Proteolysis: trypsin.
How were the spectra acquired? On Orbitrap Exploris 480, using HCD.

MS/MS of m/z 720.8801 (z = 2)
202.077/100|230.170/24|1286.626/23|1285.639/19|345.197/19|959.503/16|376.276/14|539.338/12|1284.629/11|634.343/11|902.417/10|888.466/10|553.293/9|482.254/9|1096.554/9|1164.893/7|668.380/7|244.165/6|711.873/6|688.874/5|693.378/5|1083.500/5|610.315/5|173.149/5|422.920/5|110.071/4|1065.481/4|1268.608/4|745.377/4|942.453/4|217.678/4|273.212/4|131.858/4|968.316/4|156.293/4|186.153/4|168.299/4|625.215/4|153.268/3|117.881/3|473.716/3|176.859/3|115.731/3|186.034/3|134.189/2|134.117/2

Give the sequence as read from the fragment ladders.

Converting the precursor at m/z 720.8801 (2+) to neutral mass gives 1439.746 Da.

y ladder as read from the C-terminus, with water plus a proton (19.018) as the base:
y1 376.276: +357.258 = K(+229.16)
y2 539.338: +163.062 = Y
y3 668.380: +129.042 = E
y5 888.466: +220.086 = a gap that may be G + Y (this step gives no order)
y6 959.503: +71.037 = A
y7 1096.554: +137.051 = H
MH+ - last y ion: 344.20 = D with the terminal +229.16

With a proton (1.007) as the starting point, the b ladder from the N-terminus reads:
b1 345.197: +344.190 = D with the terminal +229.16
b2 482.254: +137.057 = H
b3 553.293: +71.039 = A
b4 610.315: +57.022 = G
b6 902.417: +292.102 = a gap that may be E + Y (this step gives no order)
b7 1065.481: +163.064 = Y
From the last b ion up to MH+ less water: 357.26 = K(+229.16)

Joining the ladders at b 610.315 and y 668.380: 163.07 = Y

Match: [TMT6plex]-DHAGYEYK[TMT6plex], calculated mass 1439.745 Da.

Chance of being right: 99%
Peak labels:
- 376.28: y1
- 539.34: y2
- 668.38: y3
- 888.47: y5
- 959.50: y6
- 1096.55: y7
- 345.20: b1
- 482.25: b2
- 553.29: b3
- 610.32: b4
- 902.42: b6
- 1065.48: b7
- 711.87: precursor-H2O++
- 110.07: imm(H)
- 230.17: whole tag